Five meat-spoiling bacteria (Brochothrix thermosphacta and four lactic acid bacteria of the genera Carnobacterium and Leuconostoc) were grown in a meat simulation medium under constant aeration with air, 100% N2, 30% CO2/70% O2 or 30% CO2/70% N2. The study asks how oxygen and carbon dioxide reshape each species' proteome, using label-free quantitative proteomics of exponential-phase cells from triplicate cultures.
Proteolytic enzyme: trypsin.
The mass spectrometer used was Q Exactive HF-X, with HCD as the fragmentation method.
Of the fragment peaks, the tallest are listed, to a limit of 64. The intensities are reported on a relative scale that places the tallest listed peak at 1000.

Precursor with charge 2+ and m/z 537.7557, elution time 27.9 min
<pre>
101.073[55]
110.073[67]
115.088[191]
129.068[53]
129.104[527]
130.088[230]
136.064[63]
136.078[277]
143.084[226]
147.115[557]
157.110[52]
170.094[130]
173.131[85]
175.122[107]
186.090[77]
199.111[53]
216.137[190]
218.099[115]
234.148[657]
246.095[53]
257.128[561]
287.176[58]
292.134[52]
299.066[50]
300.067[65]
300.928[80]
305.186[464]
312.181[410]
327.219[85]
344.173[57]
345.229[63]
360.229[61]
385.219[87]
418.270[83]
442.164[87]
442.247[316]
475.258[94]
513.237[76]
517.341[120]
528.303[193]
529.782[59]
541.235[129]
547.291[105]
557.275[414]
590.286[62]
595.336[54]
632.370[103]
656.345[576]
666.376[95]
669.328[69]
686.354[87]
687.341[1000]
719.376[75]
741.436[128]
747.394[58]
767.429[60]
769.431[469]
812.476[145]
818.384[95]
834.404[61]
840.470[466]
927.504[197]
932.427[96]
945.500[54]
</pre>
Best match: AANMPN(deam)DNVK [99%]
Modifications: deamidation on N6
Share of listed intensity explained: 35%
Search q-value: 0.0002
Neutral mass: 1073.497 Da
Order not shown by the fragments: N8-V9
Identified fragments:
<pre>
101.073[55] "unknown"
110.073[67] "unknown"
115.088[191] "a2"
129.068[53] "unknown"
129.104[527] "y1-H2O"
130.088[230] "y1-NH3"
136.064[63] "unknown"
136.078[277] "unknown"
143.084[226] "b2"
147.115[557] "y1"
157.110[52] "unknown"
170.094[130] "unknown"
173.131[85] "unknown"
175.122[107] "unknown"
186.090[77] "unknown"
199.111[53] "unknown"
216.137[190] "unknown"
218.099[115] "unknown"
234.148[657] "unknown"
246.095[53] "unknown"
257.128[561] "b3"
287.176[58] "unknown"
292.134[52] "unknown"
299.066[50] "unknown"
300.067[65] "unknown"
300.928[80] "unknown"
305.186[464] "unknown"
312.181[410] "unknown"
327.219[85] "unknown"
344.173[57] "y6++"
345.229[63] "unknown"
360.229[61] "y3"
385.219[87] "unknown"
418.270[83] "unknown"
442.164[87] "int(PN(deam)DN)"
442.247[316] "unknown"
475.258[94] "y4"
513.237[76] "unknown"
517.341[120] "unknown"
528.303[193] "unknown"
529.782[59] "unknown"
541.235[129] "int(PN(deam)DNV)"
547.291[105] "unknown"
557.275[414] "unknown"
590.286[62] "y5"
595.336[54] "unknown"
632.370[103] "unknown"
656.345[576] "unknown"
666.376[95] "unknown"
669.328[69] "y6-H2O"
686.354[87] "unknown"
687.341[1000] "y6"
719.376[75] "unknown"
741.436[128] "unknown"
747.394[58] "unknown"
767.429[60] "unknown"
769.431[469] "unknown"
812.476[145] "unknown"
818.384[95] "y7"
834.404[61] "unknown"
840.470[466] "unknown"
927.504[197] "unknown"
932.427[96] "y8"
945.500[54] "unknown"
</pre>